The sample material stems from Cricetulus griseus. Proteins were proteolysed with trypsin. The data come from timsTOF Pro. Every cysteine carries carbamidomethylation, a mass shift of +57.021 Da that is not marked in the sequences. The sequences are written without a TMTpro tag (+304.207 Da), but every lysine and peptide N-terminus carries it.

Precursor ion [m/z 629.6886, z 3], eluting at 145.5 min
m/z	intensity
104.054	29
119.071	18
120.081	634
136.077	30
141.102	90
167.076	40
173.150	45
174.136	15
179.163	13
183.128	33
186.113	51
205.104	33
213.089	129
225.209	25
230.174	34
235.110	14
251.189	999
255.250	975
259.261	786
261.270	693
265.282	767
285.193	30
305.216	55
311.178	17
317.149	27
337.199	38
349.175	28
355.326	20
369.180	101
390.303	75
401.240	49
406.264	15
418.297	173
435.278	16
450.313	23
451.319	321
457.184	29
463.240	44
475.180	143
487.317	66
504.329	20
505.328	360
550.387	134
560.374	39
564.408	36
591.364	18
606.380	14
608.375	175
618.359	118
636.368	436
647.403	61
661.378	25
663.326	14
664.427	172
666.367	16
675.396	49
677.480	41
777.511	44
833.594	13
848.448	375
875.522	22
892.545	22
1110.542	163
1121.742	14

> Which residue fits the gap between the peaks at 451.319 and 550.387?
The peaks are 99.068 apart, matching valine (V) with residue mass 99.068.

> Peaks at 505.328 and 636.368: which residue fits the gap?
The gap is 131.040, which matches methionine (M), residue mass 131.040.

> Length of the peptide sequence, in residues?
Number of residues: 11.

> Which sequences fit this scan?
ISMPDFDLNVK
Certainty: 0.99

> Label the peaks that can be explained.
451.319 y(1) +K
550.387 y(2) +V
664.427 y(3) +N
777.511 y(4) +L
892.545 y(5) +D
418.297 b(1) +I
505.328 b(2) +S
636.368 b(3) +M
848.448 b(5) +PD
1110.542 b(7) +FD
647.403 y(3)-NH3
487.317 b(2)-H2O
618.359 b(3)-H2O
390.303 a(1)
608.375 a(3)
475.180 int(PDFD)
104.054 immonium M
120.081 immonium F
305.216 whole tag